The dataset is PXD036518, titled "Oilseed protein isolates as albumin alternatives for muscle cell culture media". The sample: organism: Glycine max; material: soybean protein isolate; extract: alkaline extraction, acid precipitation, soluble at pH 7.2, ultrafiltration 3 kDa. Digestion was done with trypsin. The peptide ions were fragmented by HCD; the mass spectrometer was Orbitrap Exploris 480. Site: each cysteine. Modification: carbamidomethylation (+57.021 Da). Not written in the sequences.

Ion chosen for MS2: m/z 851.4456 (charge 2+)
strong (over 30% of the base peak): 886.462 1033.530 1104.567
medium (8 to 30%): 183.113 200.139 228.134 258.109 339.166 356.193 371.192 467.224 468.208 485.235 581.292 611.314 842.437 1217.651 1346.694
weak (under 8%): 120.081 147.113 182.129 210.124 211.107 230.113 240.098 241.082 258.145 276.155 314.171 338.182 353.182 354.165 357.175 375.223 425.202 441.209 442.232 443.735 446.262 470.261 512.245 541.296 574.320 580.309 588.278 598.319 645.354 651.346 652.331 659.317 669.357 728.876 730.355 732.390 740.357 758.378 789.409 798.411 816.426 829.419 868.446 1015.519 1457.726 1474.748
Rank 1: QVQELAFPGSAQAVEK
ID confidence: 99%
Not ruled out: none close
Modifications: none
Calculated mass: 1700.8733 Da
Share of listed intensity explained: 89%
Observed mass: 1700.877 Da
Order not fixed by the main ion series: Q1-V2
Assignments: 120.081 is F immonium, 147.113 is y1+, 200.139 is a2+, 210.124 is b2-H2O+, 211.107 is b2-NH3+, 228.134 is b2+, 230.113 is internal-QE-CO, 240.098 is internal-QE-H2O, 258.109 is internal-QE, 258.145 is y2-H2O+, 276.155 is y2+, 314.171 is internal-ELA, 338.182 is b3-H2O+, 339.166 is b3-NH3+, 353.182 is internal-QEL-H2O, 356.193 is b3+, 357.175 is internal-VQE, 371.192 is internal-QEL, 375.223 is y3+, 441.209 is internal-PGSAQ, 442.232 is internal-QELA, 443.735 is y9++, 446.262 is y4+, 467.224 is b4-H2O+, 468.208 is b4-NH3+, 470.261 is internal-VQEL, 485.235 is b4+, 512.245 is internal-PGSAQA, 574.320 is y5+, 580.309 is b5-H2O+, 581.292 is b5-NH3+, 598.319 is b5+, 645.354 is y6+, 651.346 is b6-H2O+, 652.331 is b6-NH3+, 669.357 is b6+, 728.876 is y14-H2O++, 732.390 is y7+, 789.409 is y8+, 798.411 is b7-H2O+, 816.426 is b7+, 842.437 is precursor-H2O++, 868.446 is y9-H2O+, 886.462 is y9+, 1015.519 is y10-H2O+, 1033.530 is y10+, 1104.567 is y11+, 1217.651 is y12+, 1346.694 is y13+, 1457.726 is y14-NH3+, 1474.748 is y14+